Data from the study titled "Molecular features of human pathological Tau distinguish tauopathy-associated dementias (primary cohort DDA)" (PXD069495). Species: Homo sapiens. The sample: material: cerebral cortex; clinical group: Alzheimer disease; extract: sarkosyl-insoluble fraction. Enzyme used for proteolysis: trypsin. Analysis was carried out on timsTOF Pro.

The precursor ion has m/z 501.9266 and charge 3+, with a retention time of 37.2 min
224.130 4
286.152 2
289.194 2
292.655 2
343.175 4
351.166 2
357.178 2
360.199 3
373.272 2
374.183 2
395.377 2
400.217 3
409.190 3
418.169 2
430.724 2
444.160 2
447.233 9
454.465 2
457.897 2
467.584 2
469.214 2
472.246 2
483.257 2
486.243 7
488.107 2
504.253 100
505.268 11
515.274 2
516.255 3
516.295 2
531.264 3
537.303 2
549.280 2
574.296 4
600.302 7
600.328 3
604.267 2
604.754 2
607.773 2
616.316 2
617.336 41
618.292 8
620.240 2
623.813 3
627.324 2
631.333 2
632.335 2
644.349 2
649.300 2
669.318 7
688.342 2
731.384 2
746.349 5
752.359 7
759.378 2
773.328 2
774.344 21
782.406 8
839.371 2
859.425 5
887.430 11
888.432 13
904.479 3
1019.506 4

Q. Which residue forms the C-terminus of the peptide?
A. The residue is arginine (R).

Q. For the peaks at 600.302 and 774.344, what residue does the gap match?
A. Peak-to-peak difference 174.042; matches cysteine (C) with propionamide, residue mass 174.046.

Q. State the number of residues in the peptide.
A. It has 14 residues.

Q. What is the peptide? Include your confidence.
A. GADIKDC(pam)LIGSGQR (0.99)

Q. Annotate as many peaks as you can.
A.
mz,ion
504.253,y5
617.336,y6
774.344,b7
888.432,b8 13C
887.430,b8
447.233,y4
486.243,y5-18
600.302,b6
746.349,a7
343.175,y3-17
574.296,y10(2+)
1019.506,y9
360.199,y3
531.264,int IKDC(pam)
904.479,y8
357.178,b4
286.152,y2-17
688.342,y12(2+)

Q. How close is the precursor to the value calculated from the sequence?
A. Compared with the calculated m/z (501.9243), the error amounts to +4.5 ppm.

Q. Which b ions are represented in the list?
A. b4, b6, b7 and b8.